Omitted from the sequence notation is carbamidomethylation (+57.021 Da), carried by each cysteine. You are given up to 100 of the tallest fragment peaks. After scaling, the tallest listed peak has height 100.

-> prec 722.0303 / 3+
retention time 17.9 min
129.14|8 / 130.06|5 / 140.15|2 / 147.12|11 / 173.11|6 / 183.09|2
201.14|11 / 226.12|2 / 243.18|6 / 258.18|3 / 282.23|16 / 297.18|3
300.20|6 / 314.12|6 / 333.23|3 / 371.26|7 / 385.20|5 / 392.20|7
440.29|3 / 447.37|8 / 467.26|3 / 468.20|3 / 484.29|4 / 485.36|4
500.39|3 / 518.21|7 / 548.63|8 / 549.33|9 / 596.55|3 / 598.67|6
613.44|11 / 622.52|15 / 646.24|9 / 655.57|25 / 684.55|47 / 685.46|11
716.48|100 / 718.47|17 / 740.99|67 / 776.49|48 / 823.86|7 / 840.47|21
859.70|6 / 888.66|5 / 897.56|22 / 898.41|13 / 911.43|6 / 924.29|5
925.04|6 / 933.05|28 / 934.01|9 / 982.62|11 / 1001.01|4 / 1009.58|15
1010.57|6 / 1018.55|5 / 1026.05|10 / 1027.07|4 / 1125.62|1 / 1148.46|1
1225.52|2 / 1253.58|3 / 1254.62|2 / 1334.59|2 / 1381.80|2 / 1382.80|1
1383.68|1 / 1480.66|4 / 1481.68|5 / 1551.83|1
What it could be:
- LSVANKAPGTEGQQHQANGEK, probability 99%
Modified residues: none
Chemical formula: C89H146N30O33
Monoisotopic mass: 2163.0669 Da
Backbone bonds with an ion: 17 of 20
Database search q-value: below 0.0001
Protein: Protein lifeguard 2 (Faim2, Q8K097)
Protein's organism: Mus musculus
Order not fixed by the main ion series: G9-T10, E11-G12, G19-E20
Peak assignments:
716.48	precursor-H2O³⁺
740.99	y14²⁺
776.49	y15²⁺
684.55	b7 or y20³⁺
933.05	y18²⁺
655.57	y19³⁺ or y12-NH3²⁺
897.56	y17²⁺
840.47	y16²⁺
282.23	b3-H2O
622.52	y18³⁺
1009.58	b20²⁺
982.62	y19²⁺
147.12	y1
201.14	b2
613.44	b6 or y11²⁺
1026.05	y20²⁺
646.24	y6
129.14	y1-H2O
447.37	y4
823.86	b16²⁺
392.20	y7²⁺
371.26	b4
859.70	b17²⁺
173.11	a2
911.43	y8
300.20	b3
888.66	y17-H2O²⁺
1481.68	y14 isotope
1480.66	y14
485.36	b5
467.26	b5-H2O
258.18	y2-H2O
333.23	y3
500.39	y5-H2O
1253.58	b13
183.09	b2-H2O
1254.62	b13 isotope
1381.80	b14
1225.52	y11
1551.83	y15
1382.80	b14 isotope
1383.68	y13
1125.62	b12

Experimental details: Sample species: Mus musculus. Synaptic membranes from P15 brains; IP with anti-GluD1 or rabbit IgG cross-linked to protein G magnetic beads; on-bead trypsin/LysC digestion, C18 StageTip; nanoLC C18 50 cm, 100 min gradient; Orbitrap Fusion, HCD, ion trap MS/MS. Sample conditions: strain: Swiss; material: brain synaptic membrane fraction; time: postnatal day 15; extract: immunoprecipitation, on-bead tryptic digest. Digestion of the proteins employed trypsin. Fragment spectra were generated by HCD and measured on Orbitrap Fusion Lumos. Fragments were measured at unit resolution, so match them within 0.5 m/z.